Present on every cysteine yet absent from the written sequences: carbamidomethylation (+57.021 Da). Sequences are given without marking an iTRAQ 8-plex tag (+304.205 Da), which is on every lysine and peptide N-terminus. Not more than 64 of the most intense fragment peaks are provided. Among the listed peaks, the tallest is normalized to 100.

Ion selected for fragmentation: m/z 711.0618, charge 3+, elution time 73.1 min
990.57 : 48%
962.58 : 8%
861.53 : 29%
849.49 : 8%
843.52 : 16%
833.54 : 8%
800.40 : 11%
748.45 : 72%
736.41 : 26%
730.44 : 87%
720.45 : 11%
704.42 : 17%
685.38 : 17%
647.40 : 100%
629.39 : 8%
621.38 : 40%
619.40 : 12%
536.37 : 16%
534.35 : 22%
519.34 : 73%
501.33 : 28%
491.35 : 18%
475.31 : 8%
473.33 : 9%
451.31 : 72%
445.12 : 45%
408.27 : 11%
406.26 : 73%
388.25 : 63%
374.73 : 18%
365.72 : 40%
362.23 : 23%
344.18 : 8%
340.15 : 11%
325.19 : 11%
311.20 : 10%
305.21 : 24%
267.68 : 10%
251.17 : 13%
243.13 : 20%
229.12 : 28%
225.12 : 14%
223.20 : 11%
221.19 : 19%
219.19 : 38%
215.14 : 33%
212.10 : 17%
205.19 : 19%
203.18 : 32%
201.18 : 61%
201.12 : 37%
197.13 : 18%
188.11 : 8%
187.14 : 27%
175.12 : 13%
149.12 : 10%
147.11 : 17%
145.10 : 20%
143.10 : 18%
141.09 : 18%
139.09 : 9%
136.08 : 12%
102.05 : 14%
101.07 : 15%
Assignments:
451.31,y1
685.38,y3
800.40,y4
406.26,b1
519.34,b2
647.40,b3
748.45,b4
861.53,b5
990.57,b6
534.35,y2-CH4SO
621.38,y3-CH4SO
736.41,y4-CH4SO
849.49,y5-CH4SO
501.33,b2-H2O
629.39,b3-H2O
730.44,b4-H2O
843.52,b5-H2O
491.35,a2
619.40,a3
720.45,a4
833.54,a5
962.58,a6
187.14,TL-CO internal
197.13,TL-H2O internal
201.12,ID-CO internal
215.14,TL internal
225.12,LE-H2O internal
229.12,ID internal
243.13,LE internal
344.18,TLE internal
101.07,immonium Q
102.05,immonium E
305.21,tag ion
First choice: TLQTLEIDLDSM(+15.99)K, almost certain
Chemical formula: C78[13C]14H159N21[15N]2O31S
Calculated monoisotopic mass: 2130.1703 Da
Precursor error: -3.2 ppm
Share of listed intensity explained: 62%
Backbone bonds with an ion: 9 of 12
Source protein: Keratin, type I cytoskeletal 18 (Krt18, Q5BJY9)
Protein positions: 295-307
Measured neutral mass: 2130.164 Da

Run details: Taxon: Rattus rattus. Recorded for this sample: material: INS-1E insulinoma cells; strain: INS-1E. Cleaved with trypsin. Tandem mass spectra were obtained on LTQ Orbitrap Velos by means of HCD fragmentation.